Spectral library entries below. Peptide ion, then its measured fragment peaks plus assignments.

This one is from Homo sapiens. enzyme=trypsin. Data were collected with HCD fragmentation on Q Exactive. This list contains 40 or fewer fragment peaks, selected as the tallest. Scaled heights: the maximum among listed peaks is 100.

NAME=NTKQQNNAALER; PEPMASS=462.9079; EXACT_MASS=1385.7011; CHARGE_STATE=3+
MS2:
[101.07:3] imm(Q)
[112.09:12] imm(R-NH3)
[129.10:100]
[141.10:13]
[143.08:3]
[147.11:4]
[169.10:12]
[171.08:3]
[175.12:14] y1
[188.10:5] a2
[200.14:8]
[204.13:5]
[216.10:3] b2
[226.15:16]
[244.17:14]
[304.16:8] y2
[323.21:10]
[375.17:4]
[396.24:4]
[417.24:24] y3
[460.78:4]
[469.31:8]
[488.28:37] y4
[500.30:5]
[500.80:6]
[509.31:41]
[544.83:3]
[549.30:5]
[559.32:17] y5
[593.35:4]
[593.85:6]
[673.36:8] y6
[677.40:3]
[695.41:12]
[774.45:9]
[787.40:4] y7
[898.43:4] y8-NH3
[915.46:3] y8
[920.55:9]
[1017.61:6]
Confidence in the match: 0.99

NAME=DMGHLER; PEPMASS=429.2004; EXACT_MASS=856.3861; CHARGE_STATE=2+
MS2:
[104.05:4] imm(M)
[110.07:12] imm(H)
[129.10:8]
[147.11:3]
[159.10:4]
[167.09:4] internal GH-CO
[171.08:26]
[175.12:20] y1
[178.06:3]
[184.07:2]
[195.09:8] internal GH
[219.08:26] a2
[229.09:3]
[247.07:5] b2
[257.16:4]
[258.14:2]
[258.17:3]
[275.17:2]
[277.66:23] y4 2+
[288.65:5]
[304.16:8] y2
[306.17:22] y5 2+
[308.17:3] internal GHL
[314.18:2]
[331.21:16]
[371.69:10] y6 2+
[385.22:3]
[386.20:4]
[397.22:3]
[403.23:2]
[413.16:4] a4
[413.25:19]
[414.24:100]
[417.24:25] y3
[420.69:3] precursor-NH3 2+
[441.16:3] b4
[516.31:6]
[554.30:12] y4
[611.32:50] y5
[629.40:2]
Confidence in the match: 0.99

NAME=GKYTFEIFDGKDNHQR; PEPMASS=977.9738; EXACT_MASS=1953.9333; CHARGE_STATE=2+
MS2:
[108.66:6]
[129.10:14]
[175.12:12] y1
[186.12:18] b2
[303.18:10] y2
[331.18:14] b3-H2O
[349.19:14] b3
[378.17:7] internal TFE
[394.17:6]
[432.22:6] b4-H2O
[440.24:7] y3
[450.23:13] b4
[541.23:11] internal YTFE
[554.28:47] y4
[579.29:8] b5-H2O
[597.30:12] b5
[669.30:18] y5
[708.33:10] b6-H2O
[726.34:16] b6
[753.36:9] y12 2+
[803.88:24] y13 2+
[811.43:6] a7
[821.42:6] b7-H2O
[837.39:6] y7-NH3
[839.43:20] b7
[854.42:93] y7
[885.41:32] y14 2+
[952.42:6] y8-NH3
[968.97:28] precursor-H2O 2+
[969.45:72] y8
[986.50:7] b8
[1099.49:8] y9-NH3
[1101.52:20] b9
[1116.52:100] y9
[1229.60:56] y10
[1340.63:8] y11-H2O
[1358.64:48] y11
[1401.66:9] b12
[1505.71:36] y12
[1606.76:23] y13
Confidence in the match: 0.99